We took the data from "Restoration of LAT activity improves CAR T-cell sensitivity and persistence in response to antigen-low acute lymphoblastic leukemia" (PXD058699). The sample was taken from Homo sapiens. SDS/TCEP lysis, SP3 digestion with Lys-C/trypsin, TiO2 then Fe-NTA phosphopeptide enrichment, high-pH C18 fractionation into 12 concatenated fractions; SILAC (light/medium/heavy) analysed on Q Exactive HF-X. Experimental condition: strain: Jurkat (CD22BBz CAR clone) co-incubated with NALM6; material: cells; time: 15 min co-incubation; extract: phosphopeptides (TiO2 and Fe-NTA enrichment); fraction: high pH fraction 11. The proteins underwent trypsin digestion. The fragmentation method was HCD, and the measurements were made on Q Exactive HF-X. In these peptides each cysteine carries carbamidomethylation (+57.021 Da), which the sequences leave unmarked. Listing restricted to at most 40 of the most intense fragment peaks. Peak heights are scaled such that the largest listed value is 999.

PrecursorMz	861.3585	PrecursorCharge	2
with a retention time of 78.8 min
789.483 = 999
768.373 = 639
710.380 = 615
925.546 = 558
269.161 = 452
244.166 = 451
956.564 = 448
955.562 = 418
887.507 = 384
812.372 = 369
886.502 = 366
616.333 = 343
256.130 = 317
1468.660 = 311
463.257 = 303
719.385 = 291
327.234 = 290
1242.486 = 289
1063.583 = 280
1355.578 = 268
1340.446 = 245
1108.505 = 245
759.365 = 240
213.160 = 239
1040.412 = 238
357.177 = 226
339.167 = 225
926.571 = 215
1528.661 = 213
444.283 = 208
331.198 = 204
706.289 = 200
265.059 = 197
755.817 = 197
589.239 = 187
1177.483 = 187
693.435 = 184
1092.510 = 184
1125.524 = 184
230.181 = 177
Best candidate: LVSFHDDS[Phospho]DEDLLH, high
Modified residues: phosphorylation on S8
Formula: C71H105N18O30P
Cleavages seen: 3 of 13
Protein: Cation-independent mannose-6-phosphate receptor (IGF2R, P11717)
Residues: 2477-2490
Observed mass: 1720.702 Da
Cleavage: one end was not made by the enzyme
Order taken from the database: L1-V2, S3-D11, L13-H14
Peaks accounted for:
  213.160 b(2)
  269.161 y(2)
  589.239 y(10)-H3PO4^2
  706.289 y(12)-H3PO4^2
  755.817 y(13)-H3PO4^2
  812.372 precursor-H3PO4^2
  1040.412 y(9)-H3PO4
  1177.483 y(10)-H3PO4
  1242.486 b(11)-H3PO4
  1340.446 b(11)
  1355.578 b(12)-H3PO4
  1468.660 b(13)-H3PO4